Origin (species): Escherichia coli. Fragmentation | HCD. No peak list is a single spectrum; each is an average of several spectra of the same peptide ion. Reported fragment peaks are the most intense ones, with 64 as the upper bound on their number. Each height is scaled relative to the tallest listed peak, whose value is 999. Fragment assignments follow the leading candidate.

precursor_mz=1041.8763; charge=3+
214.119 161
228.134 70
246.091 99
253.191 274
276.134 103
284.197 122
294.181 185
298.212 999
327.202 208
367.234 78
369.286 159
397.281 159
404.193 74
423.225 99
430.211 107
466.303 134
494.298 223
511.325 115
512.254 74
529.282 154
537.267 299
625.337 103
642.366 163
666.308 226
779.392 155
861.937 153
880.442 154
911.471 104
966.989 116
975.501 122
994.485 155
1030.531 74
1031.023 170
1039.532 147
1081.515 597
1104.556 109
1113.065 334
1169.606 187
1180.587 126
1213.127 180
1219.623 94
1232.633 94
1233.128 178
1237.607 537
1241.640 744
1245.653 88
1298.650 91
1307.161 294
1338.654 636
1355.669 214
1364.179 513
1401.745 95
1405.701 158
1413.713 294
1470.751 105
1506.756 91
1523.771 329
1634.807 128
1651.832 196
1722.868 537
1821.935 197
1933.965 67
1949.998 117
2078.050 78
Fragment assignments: 214.119: VN internal; 228.134: QV internal; 246.091: NM internal; 276.134: FQ internal; 284.197: AIV internal; 298.212: b3; 327.202: IVN internal; 369.286: a4; 397.281: b4; 404.193: FQQ internal; 494.298: b5-NH3; 511.325: b5; 625.337: b6-NH3; 642.366: b6; 861.937: y16++; 911.471: y17++; 966.989: y18-NH3++; 975.501: y18++; 1030.531: y19-H2O++; 1031.023: y19-NH3++; 1039.532: y19++; 1104.556: y20-NH3++; 1113.065: y20++; 1169.606: y21++; 1213.127: y22++; 1232.633: y23-H2O++; 1233.128: y23-NH3++; 1237.607: y11; 1241.640: y23++; 1298.650: y24-NH3++; 1307.161: y24++; 1355.669: y25-NH3++; 1364.179: y25++; 1401.745: b13; 1413.713: y26++; 1506.756: y14-NH3; 1523.771: y14; 1634.807: y15-NH3; 1651.832: y15; 1722.868: y16; 1821.935: y17; 1949.998: y18; 2078.050: y19
Putative peptide: IAIVNMGSLFQQVAQKTGVSNTLENEFKG (almost certain, 99%)
Modified residues: none | Theoretical neutral mass: 3122.6070 Da | Matched intensity: 70% | Protein: Chaperone protein Skp (skp, P0AEU7) | Order not fixed by the main ion series: I1-I3, K16-G18, V19-G29